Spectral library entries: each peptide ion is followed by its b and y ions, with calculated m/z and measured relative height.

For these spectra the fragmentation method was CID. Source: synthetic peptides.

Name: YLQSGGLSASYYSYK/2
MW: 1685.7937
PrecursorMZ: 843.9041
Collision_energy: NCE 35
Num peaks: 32
277.155 4 b2
310.176 4 y2
397.208 12 y3
405.213 11 b3
441.206 1 y7++
492.245 7 b4
541.264 1 y9++
549.267 4 b5
560.271 21 y4
569.774 1 y10++
598.285 2 y11++
606.288 4 b6
705.830 65 y13++
719.372 20 b7
723.335 18 y5
762.372 8 y14++
806.404 10 b8
810.367 42 y6
877.441 9 b9
881.404 39 y7
964.473 6 b10
968.436 100 y8
1081.520 20 y9
1127.537 6 b11
1138.542 38 y10
1195.563 56 y11
1282.595 70 y12
1290.600 9 b12
1377.632 4 b13
1410.654 13 y13
1523.738 2 y14
1540.695 4 b14

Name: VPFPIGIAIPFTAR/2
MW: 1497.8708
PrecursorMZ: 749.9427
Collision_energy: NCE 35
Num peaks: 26
246.156 1 y2
344.197 14 b3
347.204 1 y3
441.250 3 b4
494.272 1 y4
554.334 10 b5
578.348 64 y11++
591.325 68 y5
611.355 6 b6
651.882 90 y12++
700.408 26 y13++
704.409 27 y6
724.439 16 b7
775.446 66 y7
795.476 10 b8
888.530 18 y8
908.560 22 b9
945.552 61 y9
1005.613 1 b10
1058.636 18 y10
1152.682 1 b11
1155.688 100 y11
1253.729 1 b12
1302.757 25 y12
1324.766 1 b13
1399.810 1 y13

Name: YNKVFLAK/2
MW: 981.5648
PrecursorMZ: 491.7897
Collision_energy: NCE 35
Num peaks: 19
147.113 10 y1
218.150 15 y2
253.142 1 b4++
278.114 35 b2
289.189 1 y5++
331.234 12 y3
353.237 12 y6++
383.218 1 b6++
406.208 10 b3
410.258 56 y7++
418.737 1 b7++
478.302 50 y4
505.277 20 b4
577.371 91 y5
652.345 7 b5
705.466 100 y6
765.429 14 b6
819.509 22 y7
836.466 24 b7

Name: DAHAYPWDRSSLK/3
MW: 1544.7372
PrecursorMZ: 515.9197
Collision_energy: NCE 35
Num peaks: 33
147.113 1 y1
174.118 1 y3++
187.071 4 b2
260.197 2 y2
295.685 13 y5++
324.130 21 b3
328.145 2 b6++
347.229 1 y3
353.198 2 y6++
395.167 14 b4
421.185 2 b7++
434.261 4 y4
446.238 2 y7++
478.698 7 b8++
494.764 39 y8++
556.749 2 b9++
558.231 14 b5
576.296 47 y9++
590.362 6 y5
600.265 5 b10++
611.814 100 y10++
643.781 13 b11++
655.283 3 b6
680.344 27 y11++
700.323 31 b12++
705.389 3 y6
715.862 2 y12++
841.363 1 b7
891.468 2 y7
956.390 3 b8
988.521 4 y8
1151.584 1 y9
1286.555 1 b11